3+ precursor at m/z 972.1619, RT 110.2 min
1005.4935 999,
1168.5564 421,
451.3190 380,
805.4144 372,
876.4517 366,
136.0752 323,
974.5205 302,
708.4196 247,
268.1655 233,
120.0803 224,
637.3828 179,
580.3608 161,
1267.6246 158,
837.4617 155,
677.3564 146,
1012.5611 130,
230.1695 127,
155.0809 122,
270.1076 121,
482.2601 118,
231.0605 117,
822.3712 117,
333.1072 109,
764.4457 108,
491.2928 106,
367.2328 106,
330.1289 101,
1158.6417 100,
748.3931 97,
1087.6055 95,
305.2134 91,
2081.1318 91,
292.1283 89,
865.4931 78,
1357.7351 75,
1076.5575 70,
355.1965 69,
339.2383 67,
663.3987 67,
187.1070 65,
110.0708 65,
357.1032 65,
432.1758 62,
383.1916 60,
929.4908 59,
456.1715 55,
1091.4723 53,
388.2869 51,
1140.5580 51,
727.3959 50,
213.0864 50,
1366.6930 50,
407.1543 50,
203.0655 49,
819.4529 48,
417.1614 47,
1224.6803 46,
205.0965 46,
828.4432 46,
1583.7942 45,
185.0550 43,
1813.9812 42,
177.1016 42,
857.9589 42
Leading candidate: DDVSGFVDPGLVLQDAQALHEAGEK[TMTpro], confident, 99%
Molecular formula: C121[13C]7H201N31[15N]2O44; Theoretical neutral mass: 2913.4681 Da; Precursor error: -1.4 ppm; Matched intensity: 38%; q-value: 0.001
Identified fragments: imm H = 110.0708, imm F = 120.0803, a2 = 203.0655, b2 = 231.0605, PGL internal = 268.1655, DPG internal = 270.1076, SGF internal = 292.1283, whole tag = 305.2134, b3 = 330.1289, PGLV internal = 367.2328, DPGL internal = 383.1916, b4 = 417.1614, y1 = 451.3190, b5-H2O = 456.1715, y2 = 580.3608, y3 = 637.3828, y4 = 708.4196, y5-H2O = 819.4529, y5 = 837.4617, y6 = 974.5205, y7 = 1087.6055, y8 = 1158.6417, y10 = 1357.7351, y12-NH3 = 1583.7942

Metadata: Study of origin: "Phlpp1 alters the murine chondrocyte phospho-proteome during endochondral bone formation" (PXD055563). Sample from Mus musculus. Sample conditions: material: chondrocytes; extract: total protein (unenriched); fraction: 02. Digestion was done with trypsin. Instrument for these spectra: Orbitrap Fusion Lumos.